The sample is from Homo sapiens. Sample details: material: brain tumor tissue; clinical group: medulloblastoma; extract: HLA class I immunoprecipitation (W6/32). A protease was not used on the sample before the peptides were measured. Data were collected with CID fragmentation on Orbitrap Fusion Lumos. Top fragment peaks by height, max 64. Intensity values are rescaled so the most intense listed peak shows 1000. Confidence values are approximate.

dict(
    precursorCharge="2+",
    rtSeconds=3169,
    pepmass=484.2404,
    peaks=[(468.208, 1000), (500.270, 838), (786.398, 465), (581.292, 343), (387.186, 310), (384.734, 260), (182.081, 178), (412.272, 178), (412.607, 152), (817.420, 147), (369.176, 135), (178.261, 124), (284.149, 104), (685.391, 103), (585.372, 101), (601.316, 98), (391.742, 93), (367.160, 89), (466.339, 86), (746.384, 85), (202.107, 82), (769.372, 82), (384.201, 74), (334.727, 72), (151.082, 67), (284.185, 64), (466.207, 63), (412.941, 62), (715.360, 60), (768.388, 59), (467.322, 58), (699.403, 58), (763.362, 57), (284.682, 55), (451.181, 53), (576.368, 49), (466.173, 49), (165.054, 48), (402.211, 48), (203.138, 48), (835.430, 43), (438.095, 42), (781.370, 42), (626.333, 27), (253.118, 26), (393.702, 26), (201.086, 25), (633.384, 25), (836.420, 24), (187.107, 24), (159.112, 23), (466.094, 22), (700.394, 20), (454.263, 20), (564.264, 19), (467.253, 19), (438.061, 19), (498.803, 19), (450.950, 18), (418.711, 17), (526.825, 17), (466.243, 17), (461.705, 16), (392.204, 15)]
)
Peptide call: EEKLSQAY
How sure: 0.95
Modifications: none; Precursor error: +0.4 ppm; Matched intensity: 54%; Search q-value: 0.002; Source protein: Protein LSM12 (LSM12, Q3MHD2); Residues: 96-103; Species: Homo sapiens; Precursor neutral mass: 966.466 Da; Residues the ladder does not order: E1-K3, S5-Q6
Annotated peaks: 182.081 [y_1], 253.118 [y_2], 369.176 [b_3-H2O], 387.186 [b_3], 393.702 [b_7^2], 451.181 [y_4-NH3], 468.208 [y_4], 500.270 [b_4], 564.264 [y_5-NH3], 581.292 [y_5], 715.360 [b_6], 768.388 [b_7-H2O], 769.372 [b_7-NH3], 786.398 [b_7]